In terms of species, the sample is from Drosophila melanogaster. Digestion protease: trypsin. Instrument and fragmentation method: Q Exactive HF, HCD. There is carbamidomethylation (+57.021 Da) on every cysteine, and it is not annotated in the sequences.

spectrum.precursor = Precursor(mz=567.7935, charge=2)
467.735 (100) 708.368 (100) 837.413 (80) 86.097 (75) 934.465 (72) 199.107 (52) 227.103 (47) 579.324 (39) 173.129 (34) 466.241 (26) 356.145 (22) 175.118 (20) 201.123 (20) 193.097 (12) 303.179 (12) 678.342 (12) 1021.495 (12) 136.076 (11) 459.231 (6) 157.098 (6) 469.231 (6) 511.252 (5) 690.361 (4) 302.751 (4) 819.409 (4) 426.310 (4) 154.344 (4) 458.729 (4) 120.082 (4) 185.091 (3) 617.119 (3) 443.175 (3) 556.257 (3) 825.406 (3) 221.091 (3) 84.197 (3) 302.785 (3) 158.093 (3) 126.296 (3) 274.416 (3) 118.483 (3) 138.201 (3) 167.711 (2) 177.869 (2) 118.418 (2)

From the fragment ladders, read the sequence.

For the precursor at m/z 567.7935 in charge state 2+, the neutral mass is 1133.572 Da.

Reading from the C-terminal end, the y series starts at water plus a proton (19.018):
y1 175.118: +156.100 = R
y2 303.179: +128.061 = Q
y3 466.241: +163.062 = Y
y4 579.324: +113.083 = L/I
y5 708.368: +129.044 = E
y6 837.413: +129.045 = E
y7 934.465: +97.052 = P
y8 1021.495: +87.030 = S
MH+ - last y ion: 113.08 = L/I

In the b series, reading runs from the N-terminus and begins at a proton (1.007):
b2 201.123: +200.116 = a gap that could be L/I + S, or T + V
b? 556.257: +355.134 = unidentified residues

Matched to ISPEELYQR, 1133.572 Da calc. Caveat: nothing in these steps tells L from I.

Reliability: 99%
Assignments: 175.118 -> y1; 303.179 -> y2; 466.241 -> y3; 579.324 -> y4; 708.368 -> y5; 837.413 -> y6; 934.465 -> y7; 467.735 -> y7++; 1021.495 -> y8; 511.252 -> y8++; 201.123 -> b2; 556.257 -> b5; 158.093 -> y1-NH3; 690.361 -> y5-H2O; 458.729 -> y7-H2O++; 173.129 -> a2; 157.098 -> int SP-CO; 185.091 -> int SP; 199.107 -> int PE-CO; 227.103 -> int PE; 356.145 -> int PEE; 443.175 -> int SPEE; 469.231 -> int PEEL; 86.097 -> imm L/I; 136.076 -> imm Y